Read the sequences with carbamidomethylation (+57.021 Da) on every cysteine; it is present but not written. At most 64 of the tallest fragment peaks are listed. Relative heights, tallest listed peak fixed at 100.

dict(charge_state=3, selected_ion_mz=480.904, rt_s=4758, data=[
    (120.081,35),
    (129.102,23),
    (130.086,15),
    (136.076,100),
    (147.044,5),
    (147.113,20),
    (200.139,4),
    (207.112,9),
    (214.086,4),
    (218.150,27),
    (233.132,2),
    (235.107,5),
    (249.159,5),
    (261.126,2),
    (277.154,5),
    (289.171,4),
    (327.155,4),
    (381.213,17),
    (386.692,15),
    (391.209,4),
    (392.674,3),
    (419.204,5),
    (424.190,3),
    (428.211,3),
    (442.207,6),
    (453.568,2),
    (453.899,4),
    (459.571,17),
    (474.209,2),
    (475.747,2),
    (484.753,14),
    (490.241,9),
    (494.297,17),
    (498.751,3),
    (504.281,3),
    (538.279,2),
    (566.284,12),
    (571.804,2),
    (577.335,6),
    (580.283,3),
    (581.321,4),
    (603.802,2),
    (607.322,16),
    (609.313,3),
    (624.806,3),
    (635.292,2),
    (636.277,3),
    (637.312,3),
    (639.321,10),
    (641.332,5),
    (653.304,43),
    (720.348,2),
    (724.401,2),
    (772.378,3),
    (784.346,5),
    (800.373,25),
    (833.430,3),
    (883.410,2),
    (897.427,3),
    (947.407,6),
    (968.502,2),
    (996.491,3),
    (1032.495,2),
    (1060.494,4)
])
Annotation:
147.113 → y1
218.150 → y2
381.213 → y3
494.297 → y4
641.332 → y5
603.802 → y9++
639.321 → y10++
235.107 → b2
391.209 → b3
538.279 → b4
653.304 → b5
327.155 → b5++
800.373 → b6
947.407 → b7
474.209 → b7++
1060.494 → b8
129.102 → y1-H2O
130.086 → y1-NH3
200.139 → y2-H2O
577.335 → y5-CH4SO
724.401 → y6-CH4SO
1032.495 → y8-H2O
571.804 → y9-CH4SO++
607.322 → y10-CH4SO++
261.126 → b4-NH3++
635.292 → b5-H2O
636.277 → b5-NH3
883.410 → b7-CH4SO
996.491 → b8-CH4SO
207.112 → a2
772.378 → a6
459.571 → p-CH4SO+++
249.159 → internal LY-CO
277.154 → internal LY
419.204 → internal RFD
424.190 → internal M[Oxidation]LY
490.241 → internal ARFD
120.081 → imm(F)
136.076 → imm(Y)
Hits:
#1 YARFDFM[Oxidation]LYAK | firm
Residues whose order the peaks leave open: none

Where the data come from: Enzyme used for proteolysis: trypsin. Spectra were recorded on Orbitrap Exploris 480 using HCD fragmentation.